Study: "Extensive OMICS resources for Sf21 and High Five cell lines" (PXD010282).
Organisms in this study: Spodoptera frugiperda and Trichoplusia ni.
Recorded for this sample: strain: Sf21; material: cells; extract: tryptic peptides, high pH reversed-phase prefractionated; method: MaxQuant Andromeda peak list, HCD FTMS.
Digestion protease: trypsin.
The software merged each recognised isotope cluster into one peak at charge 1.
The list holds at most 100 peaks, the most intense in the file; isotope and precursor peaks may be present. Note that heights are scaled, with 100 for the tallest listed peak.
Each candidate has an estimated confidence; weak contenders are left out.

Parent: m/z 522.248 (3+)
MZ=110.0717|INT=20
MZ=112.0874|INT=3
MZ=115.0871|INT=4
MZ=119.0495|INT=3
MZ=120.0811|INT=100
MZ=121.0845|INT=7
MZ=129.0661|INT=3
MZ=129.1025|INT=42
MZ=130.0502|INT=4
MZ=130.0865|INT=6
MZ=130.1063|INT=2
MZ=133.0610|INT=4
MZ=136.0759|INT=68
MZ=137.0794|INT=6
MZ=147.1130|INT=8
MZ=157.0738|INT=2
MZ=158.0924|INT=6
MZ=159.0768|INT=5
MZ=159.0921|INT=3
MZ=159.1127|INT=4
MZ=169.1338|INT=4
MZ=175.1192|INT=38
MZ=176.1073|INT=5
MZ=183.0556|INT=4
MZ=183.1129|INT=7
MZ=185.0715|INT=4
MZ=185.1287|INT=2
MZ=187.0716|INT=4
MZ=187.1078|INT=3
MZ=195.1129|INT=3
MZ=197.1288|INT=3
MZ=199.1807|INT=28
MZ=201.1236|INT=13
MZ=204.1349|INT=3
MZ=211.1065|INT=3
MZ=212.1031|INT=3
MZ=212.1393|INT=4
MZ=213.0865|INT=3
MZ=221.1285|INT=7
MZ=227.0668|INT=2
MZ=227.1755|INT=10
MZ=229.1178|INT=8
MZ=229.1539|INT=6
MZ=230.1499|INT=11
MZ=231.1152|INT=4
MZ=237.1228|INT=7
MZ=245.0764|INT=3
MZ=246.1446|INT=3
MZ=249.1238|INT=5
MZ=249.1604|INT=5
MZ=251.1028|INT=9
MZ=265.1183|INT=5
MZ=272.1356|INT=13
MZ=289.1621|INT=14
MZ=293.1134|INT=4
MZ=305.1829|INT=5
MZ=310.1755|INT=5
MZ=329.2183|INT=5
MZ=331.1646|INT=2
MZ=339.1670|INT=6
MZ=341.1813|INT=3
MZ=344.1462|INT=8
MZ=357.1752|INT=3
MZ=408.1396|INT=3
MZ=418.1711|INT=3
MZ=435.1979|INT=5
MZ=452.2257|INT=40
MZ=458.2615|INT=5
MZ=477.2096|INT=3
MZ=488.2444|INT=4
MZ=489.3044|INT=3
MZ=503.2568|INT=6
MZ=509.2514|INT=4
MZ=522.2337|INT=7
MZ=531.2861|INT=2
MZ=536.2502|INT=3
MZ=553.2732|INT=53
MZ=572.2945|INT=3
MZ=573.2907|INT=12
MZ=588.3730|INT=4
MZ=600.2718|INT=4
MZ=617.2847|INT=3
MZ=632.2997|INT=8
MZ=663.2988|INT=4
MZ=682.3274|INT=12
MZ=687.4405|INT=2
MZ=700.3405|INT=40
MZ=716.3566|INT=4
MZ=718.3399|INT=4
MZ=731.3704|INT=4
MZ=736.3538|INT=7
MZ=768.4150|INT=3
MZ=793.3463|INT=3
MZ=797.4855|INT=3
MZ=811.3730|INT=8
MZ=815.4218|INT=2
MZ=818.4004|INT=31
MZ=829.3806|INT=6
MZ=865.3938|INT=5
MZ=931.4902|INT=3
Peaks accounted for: {"175.1192": "y1 +R", "289.1621": "y2 +N", "452.2257": "y3 +Y", "553.2732": "y4 +T", "700.3405": "y5 +F", "829.3806": "y6 +E", "230.1499": "b2 +TK", "329.2183": "b3 +V", "458.2615": "b4 +E", "573.2907": "b5 +D", "736.3538": "b6 +Y", "865.3938": "b7 +E", "158.0924": "y1-NH3", "272.1356": "y2-NH3", "435.1979": "y3-NH3", "536.2502": "y4-NH3", "682.3274": "y5-H2O", "811.3730": "y6-H2O", "212.1393": "b2-H2O", "718.3399": "b6-H2O", "201.1236": "internal VE-CO", "211.1065": "internal VE-H2O", "221.1285": "internal FT-CO", "227.0668": "internal ED-H2O", "229.1178": "internal VE", "231.1152": "internal FT-H2O", "237.1228": "internal TY-CO", "245.0764": "internal ED", "249.1238": "internal FT", "265.1183": "internal TY", "293.1134": "internal YE", "344.1462": "internal VED", "408.1396": "internal EDY", "112.0874": "imm. R-NH3", "120.0811": "imm. F", "136.0759": "imm. Y", "121.0845": "imm. F iso1", "137.0794": "imm. Y iso1"}
Sequences that fit: {"TKVEDYEFTYNR": "98%"}
Modified residues: none; Molecular formula: C70H101N17O24; Calculated mass: 1563.7205 Da; Bonds covered: 10 of 11; Order not shown by the fragments: T1-K2